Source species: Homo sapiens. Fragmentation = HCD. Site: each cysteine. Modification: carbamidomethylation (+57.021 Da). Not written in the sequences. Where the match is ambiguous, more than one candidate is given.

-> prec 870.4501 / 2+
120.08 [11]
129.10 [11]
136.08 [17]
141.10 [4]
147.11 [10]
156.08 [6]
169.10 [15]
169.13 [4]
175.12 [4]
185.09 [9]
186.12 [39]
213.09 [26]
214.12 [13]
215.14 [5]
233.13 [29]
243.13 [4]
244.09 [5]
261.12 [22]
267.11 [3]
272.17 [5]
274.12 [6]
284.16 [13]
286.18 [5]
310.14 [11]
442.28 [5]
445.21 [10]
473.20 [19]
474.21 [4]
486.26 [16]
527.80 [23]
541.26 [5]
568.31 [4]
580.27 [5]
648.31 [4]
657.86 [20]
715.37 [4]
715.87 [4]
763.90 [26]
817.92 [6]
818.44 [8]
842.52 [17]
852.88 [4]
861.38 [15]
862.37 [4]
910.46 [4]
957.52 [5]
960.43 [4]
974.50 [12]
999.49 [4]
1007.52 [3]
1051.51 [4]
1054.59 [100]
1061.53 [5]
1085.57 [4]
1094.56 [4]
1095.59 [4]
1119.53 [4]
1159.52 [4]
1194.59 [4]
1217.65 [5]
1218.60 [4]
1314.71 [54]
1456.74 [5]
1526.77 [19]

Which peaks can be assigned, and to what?
y1+ (175.12); y2+ (272.17); y4+ (442.28); y10+ (1054.59); y10++ (527.80); y11+ (1217.65); y12+ (1314.71); y12++ (657.86); y13++ (715.37); y14++ (763.90); b2+ (214.12); a2+ (186.12); PD-CO internal (185.09); PD internal (213.09); TL internal (215.14); PY-CO internal (233.13); PY internal (261.12); PDP internal (310.14); PDPY internal (473.20); Y immonium (136.08); y13++ 13C (715.87)

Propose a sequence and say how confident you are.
{"NVPDPYPDSTLVGLPR": "very high, 99%"}

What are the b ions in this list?
b2.

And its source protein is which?
G patch domain-containing protein 1 (GPATCH1, Q9BRR8), residues 624 to 639.

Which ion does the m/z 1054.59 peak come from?
That peak, m/z 1054.59, is y10+: the last 10 residues (PDSTLVGLPR), charge 1+.